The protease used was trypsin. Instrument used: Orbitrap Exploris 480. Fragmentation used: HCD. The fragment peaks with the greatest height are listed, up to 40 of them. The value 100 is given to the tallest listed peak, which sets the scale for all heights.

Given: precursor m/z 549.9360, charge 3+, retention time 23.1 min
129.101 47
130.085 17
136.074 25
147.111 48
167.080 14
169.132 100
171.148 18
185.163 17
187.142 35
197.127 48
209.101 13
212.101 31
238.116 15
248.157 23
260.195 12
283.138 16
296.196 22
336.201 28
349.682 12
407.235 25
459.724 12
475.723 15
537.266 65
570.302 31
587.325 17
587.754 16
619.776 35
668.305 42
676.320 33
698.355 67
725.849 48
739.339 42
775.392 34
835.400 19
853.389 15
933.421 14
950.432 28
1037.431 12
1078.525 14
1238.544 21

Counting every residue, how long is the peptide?
Length: 15 residues.

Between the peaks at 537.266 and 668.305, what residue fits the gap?
The residue matching the gap of 131.039 is methionine (M), residue mass 131.040.

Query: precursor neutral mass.
Evaluating 3 × (m/z − 1.00728) gives 1646.786 Da.

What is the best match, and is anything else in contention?
VVHAYQPNAMGTMTK
Estimated confidence: very high

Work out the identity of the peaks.
| m/z | ion |
|---|---|
| 129.101 | y1-18 |
| 130.085 | y1-17 |
| 136.074 | immonium Y |
| 147.111 | y1 |
| 171.148 | a2 |
| 209.101 | internal-HA |
| 212.101 | internal-PN |
| 248.157 | y2 |
| 283.138 | internal-PNA |
| 336.201 | b3 |
| 349.682 | b6^2+ |
| 407.235 | b4 |
| 475.723 | y9^2+ |
| 537.266 | y5 |
| 570.302 | b5 |
| 668.305 | y6 |
| 698.355 | b6 |
| 739.339 | y7 |
| 853.389 | y8 |
| 933.421 | y9-17 |
| 950.432 | y9 |